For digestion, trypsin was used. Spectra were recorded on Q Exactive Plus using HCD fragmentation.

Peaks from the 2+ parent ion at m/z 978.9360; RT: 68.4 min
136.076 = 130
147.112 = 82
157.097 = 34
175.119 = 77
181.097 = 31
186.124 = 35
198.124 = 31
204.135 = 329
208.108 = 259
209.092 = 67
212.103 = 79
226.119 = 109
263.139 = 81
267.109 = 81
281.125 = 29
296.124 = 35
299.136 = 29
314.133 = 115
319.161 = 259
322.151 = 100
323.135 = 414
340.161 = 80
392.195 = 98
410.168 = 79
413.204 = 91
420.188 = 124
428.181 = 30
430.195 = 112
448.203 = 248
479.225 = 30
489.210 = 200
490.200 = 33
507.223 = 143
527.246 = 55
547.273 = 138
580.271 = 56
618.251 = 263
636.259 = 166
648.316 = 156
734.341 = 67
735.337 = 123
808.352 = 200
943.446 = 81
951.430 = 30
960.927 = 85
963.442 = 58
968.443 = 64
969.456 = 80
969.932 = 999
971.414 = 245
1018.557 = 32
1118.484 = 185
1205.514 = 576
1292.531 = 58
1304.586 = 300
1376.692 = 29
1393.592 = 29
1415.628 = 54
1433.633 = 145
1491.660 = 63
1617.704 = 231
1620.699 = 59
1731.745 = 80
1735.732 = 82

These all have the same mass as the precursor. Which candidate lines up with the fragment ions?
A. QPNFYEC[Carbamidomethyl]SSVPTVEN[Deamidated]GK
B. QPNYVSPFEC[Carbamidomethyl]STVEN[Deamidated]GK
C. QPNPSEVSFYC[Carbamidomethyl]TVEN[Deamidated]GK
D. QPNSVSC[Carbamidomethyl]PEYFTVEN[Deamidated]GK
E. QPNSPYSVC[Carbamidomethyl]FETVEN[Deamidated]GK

C
Matched b and y ions: 10 for A, 10 for B, 16 for C, 10 for D and 11 for E.

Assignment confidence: very strong, 99%
Marked peaks: {"136.076": "immonium Y", "147.112": "y1+", "186.124": "y2-H2O+", "198.124": "a2+", "204.135": "y2+", "208.108": "b2-H2O+", "209.092": "b2-NH3+", "212.103": "int. PN", "226.119": "b2+", "281.125": "int. NPS-H2O", "296.124": "int. PSE-H2O", "299.136": "int. NPS", "314.133": "int. PSE", "319.161": "y3+", "322.151": "b3-H2O+", "323.135": "b3-NH3+", "340.161": "b3+", "413.204": "int. PSEV", "420.188": "b4-NH3+", "428.181": "int. NPSE", "430.195": "y4-H2O+", "448.203": "y4+", "490.200": "int. C[Carbamidomethyl]TVE", "507.223": "b5-NH3+", "547.273": "y5+", "636.259": "b6-NH3+", "648.316": "y6+", "734.341": "b7-H2O+", "735.337": "b7-NH3+", "808.352": "y7+", "968.443": "b9-H2O+", "969.932": "p-H2O++", "971.414": "y8+", "1118.484": "y9+", "1205.514": "y10+", "1292.531": "b11-NH3+", "1304.586": "y11+", "1393.592": "b12-NH3+", "1415.628": "y12-H2O+", "1433.633": "y12+", "1491.660": "b13-H2O+", "1617.704": "y14+", "1620.699": "b14-H2O+", "1731.745": "y15+", "1735.732": "b15-H2O+"}